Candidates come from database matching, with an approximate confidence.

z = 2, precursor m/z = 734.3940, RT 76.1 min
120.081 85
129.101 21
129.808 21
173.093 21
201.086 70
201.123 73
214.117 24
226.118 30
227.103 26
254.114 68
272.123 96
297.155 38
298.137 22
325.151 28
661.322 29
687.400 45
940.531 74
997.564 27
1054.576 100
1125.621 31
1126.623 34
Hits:
#1 EAAAAGGPEAAAAVLAK - 90%
Modifications: none
Mass error: +0.4 ppm
Bond coverage: 5 of 16
Protein: Lysine--tRNA ligase (CHLRE_06g296250v5, A0A2K3DQL0)
Protein's organism: Chlamydomonas reinhardtii
Order not shown by the fragments: E1-A2, G7-K17
Matched peaks: 1054.576 y12, 272.123 b3, 201.123 y2-NH3, 201.086 b2, 254.114 b3-H2O, 1126.623 y13 isotope, 1125.621 y13, 325.151 b4-H2O, 997.564 y11, 227.103 internal PE, 214.117 internal AAA, 298.137 internal PEA, 173.093 a2, 129.101 y1-H2O

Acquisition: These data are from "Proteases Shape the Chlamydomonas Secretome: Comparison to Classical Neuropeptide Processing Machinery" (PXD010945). This one is from Chlamydomonas reinhardtii. Sample details: material: soluble secretome of mating gametes; extract: SDS-PAGE gel slice, tryptic digest. Digestion protease: trypsin. Mass spectrometer used: Orbitrap Fusion.